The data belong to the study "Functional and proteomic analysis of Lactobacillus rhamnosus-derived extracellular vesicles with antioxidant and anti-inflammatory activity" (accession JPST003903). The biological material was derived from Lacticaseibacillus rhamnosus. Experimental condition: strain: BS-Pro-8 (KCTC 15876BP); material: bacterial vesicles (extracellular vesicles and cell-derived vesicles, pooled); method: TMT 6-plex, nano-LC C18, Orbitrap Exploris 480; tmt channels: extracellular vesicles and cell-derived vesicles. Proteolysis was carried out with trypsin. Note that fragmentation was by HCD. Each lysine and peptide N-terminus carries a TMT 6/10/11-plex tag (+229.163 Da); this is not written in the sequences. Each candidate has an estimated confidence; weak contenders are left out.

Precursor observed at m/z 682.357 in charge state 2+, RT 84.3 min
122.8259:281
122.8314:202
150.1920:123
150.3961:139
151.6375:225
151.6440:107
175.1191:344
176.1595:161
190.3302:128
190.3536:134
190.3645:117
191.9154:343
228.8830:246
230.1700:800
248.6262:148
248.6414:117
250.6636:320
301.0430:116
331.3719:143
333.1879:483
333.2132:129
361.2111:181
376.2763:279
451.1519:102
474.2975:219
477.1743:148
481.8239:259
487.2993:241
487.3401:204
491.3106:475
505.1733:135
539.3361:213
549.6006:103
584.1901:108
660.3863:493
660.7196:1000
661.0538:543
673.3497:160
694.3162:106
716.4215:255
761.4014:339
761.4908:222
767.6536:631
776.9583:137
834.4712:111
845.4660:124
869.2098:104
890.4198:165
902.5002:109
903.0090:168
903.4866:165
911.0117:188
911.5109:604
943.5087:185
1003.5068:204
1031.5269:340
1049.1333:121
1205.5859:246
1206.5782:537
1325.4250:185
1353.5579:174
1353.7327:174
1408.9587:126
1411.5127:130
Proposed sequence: MLIEEADASR
Probability correct: 0.99
Molecular formula: C54[13C]4H99N14[15N]O20S
Calculated mass: 1362.7016 Da
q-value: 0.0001
Stretches of unproven order: I3-E4, A6-D7, A8-S9
Annotated peaks:
122.8259:281 <?>
122.8314:202 <?>
150.1920:123 <?>
150.3961:139 <?>
151.6375:225 <?>
151.6440:107 <?>
175.1191:344 <y1>
176.1595:161 <?>
190.3302:128 <?>
190.3536:134 <?>
190.3645:117 <?>
191.9154:343 <?>
228.8830:246 <?>
230.1700:800 <tag ion>
248.6262:148 <?>
248.6414:117 <?>
250.6636:320 <?>
301.0430:116 <?>
331.3719:143 <?>
333.1879:483 <y3>
333.2132:129 <a1>
361.2111:181 <b1>
376.2763:279 <?>
451.1519:102 <?>
474.2975:219 <b2>
477.1743:148 <?>
481.8239:259 <?>
487.2993:241 <?>
487.3401:204 <?>
491.3106:475 <?>
505.1733:135 <?>
539.3361:213 <?>
549.6006:103 <?>
584.1901:108 <?>
660.3863:493 <?>
660.7196:1000 <?>
661.0538:543 <?>
673.3497:160 <precursor-H2O²⁺>
694.3162:106 <?>
716.4215:255 <b4>
761.4014:339 <?>
761.4908:222 <?>
767.6536:631 <?>
776.9583:137 <?>
834.4712:111 <?>
845.4660:124 <b5>
869.2098:104 <?>
890.4198:165 <y8>
902.5002:109 <?>
903.0090:168 <?>
903.4866:165 <?>
911.0117:188 <?>
911.5109:604 <?>
943.5087:185 <?>
1003.5068:204 <y9>
1031.5269:340 <b7>
1049.1333:121 <?>
1205.5859:246 <?>
1206.5782:537 <?>
1325.4250:185 <?>
1353.5579:174 <?>
1353.7327:174 <?>
1408.9587:126 <?>
1411.5127:130 <?>